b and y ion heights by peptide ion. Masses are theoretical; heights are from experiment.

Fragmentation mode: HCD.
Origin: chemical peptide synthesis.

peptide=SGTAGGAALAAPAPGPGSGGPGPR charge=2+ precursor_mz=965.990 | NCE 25
483.267 26 y5;
502.226 36 b7;
540.289 26 y6;
573.263 91 b8;
627.321 27 y7;
686.347 120 b9;
757.384 161 b10;
828.421 300 b11;
925.474 37 b12;
935.469 277 y11;
996.511 65 b13;
1103.559 999 y13;
1174.596 318 y14;
1245.633 223 y15;
1247.638 36 b16;
1358.718 100 y16;
1429.755 57 y17

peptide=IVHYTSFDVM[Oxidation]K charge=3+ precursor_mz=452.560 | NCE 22
147.113 51 y1;
197.112 21 y3^2+;
213.160 50 b2;
254.625 69 y4^2+;
257.145 7 b4^2+;
294.148 127 y2;
307.668 98 b5^2+;
328.160 354 y5^2+;
350.219 102 b3;
351.184 88 b6^2+;
371.676 73 y6^2+;
393.217 326 y3;
422.199 14 y7^2+;
424.719 40 b7^2+;
482.232 123 b8^2+;
503.731 9 y8^2+;
508.244 999 y4;
513.282 67 b4;
531.766 15 b9^2+;
572.261 135 y9^2+;
605.284 9 b10^2+;
614.330 129 b5;
621.795 335 y10^2+;
655.312 402 y5;
701.362 284 b6;
742.344 168 y6;
843.392 21 y7;
848.430 14 b7;
963.457 41 b8;
1006.455 31 y8;
1062.526 6 b9

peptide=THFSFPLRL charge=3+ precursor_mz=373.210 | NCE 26
132.102 39 y1;
239.114 256 b2;
249.674 396 y4^2+;
288.203 99 y2;
386.182 172 b3;
401.287 292 y3;
473.214 341 b4;
498.340 999 y4;
620.283 27 b5

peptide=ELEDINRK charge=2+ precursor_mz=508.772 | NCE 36
147.113 97 y1;
243.134 204 b2;
265.674 113 y4^2+;
303.214 82 y2;
323.188 117 y5^2+;
387.709 117 y6^2+;
417.257 480 y3;
444.251 97 y7^2+;
487.203 20 b4;
530.341 636 y4;
645.368 834 y5;
774.410 999 y6;
870.432 54 b7;
887.495 55 y7

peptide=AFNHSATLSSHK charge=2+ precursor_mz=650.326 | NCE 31
147.113 130 y1;
219.113 173 b2;
284.172 181 y2;
458.236 230 y4;
470.215 196 b4;
484.251 632 y9^2+;
541.273 677 y10^2+;
614.807 257 y11^2+;
743.405 236 y7;
830.437 999 y8;
967.496 586 y9

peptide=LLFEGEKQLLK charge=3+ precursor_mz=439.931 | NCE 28
147.113 134 y1;
187.144 15 y3^2+;
227.175 111 b2;
260.197 63 y2;
315.221 17 y5^2+;
408.253 82 y7^2+;
472.774 96 y8^2+;
546.308 999 y9^2+;
602.850 538 y10^2+;
629.434 31 y5;
815.499 168 y7;
944.541 86 y8;
945.504 68 b8

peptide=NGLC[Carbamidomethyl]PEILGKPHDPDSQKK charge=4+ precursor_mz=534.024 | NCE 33
147.113 270 y1;
172.072 410 b2;
275.208 93 y2;
285.156 432 b3;
351.693 377 y6^2+;
409.206 38 y7^2+;
445.186 180 b4;
450.577 31 y12^3+;
477.736 41 y8^2+;
490.298 218 y4;
526.262 532 y9^2+;
542.239 35 b5;
563.637 999 y15^3+;
590.309 101 y10^2+;
590.313 101 b11^2+;
605.325 87 y5;
616.981 661 y16^3+;
618.820 520 y11^2+;
671.282 76 b6;
675.362 689 y12^2+;
702.378 630 y6;
731.904 335 y13^2+;
796.426 169 y14^2+;
817.405 113 y7;
844.952 358 y15^2+;
1051.517 276 y9;
1236.633 31 y11

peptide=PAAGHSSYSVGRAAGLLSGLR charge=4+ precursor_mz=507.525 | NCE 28
169.097 116 b2;
175.119 82 y1;
216.632 24 y4^2+;
217.611 206 b5^2+;
240.134 32 b3;
261.127 190 b6^2+;
273.174 44 y5^2+;
288.203 24 y2;
297.156 30 b4;
304.643 135 b7^2+;
345.224 76 y3;
429.691 35 b9^2+;
432.257 422 y4;
434.215 111 b5;
494.920 50 b16^3+;
535.825 198 y11^2+;
545.341 121 y5;
577.648 131 y17^3+;
585.359 228 y12^2+;
596.655 105 y18^3+;
620.334 420 y19^3+;
628.875 739 y13^2+;
644.013 999 y20^3+;
685.334 270 b15^2+;
710.407 434 y14^2+;
741.876 307 b16^2+;
753.923 386 y15^2+;
797.439 383 y16^2+;
870.445 21 b19^2+;
894.479 28 y18^2+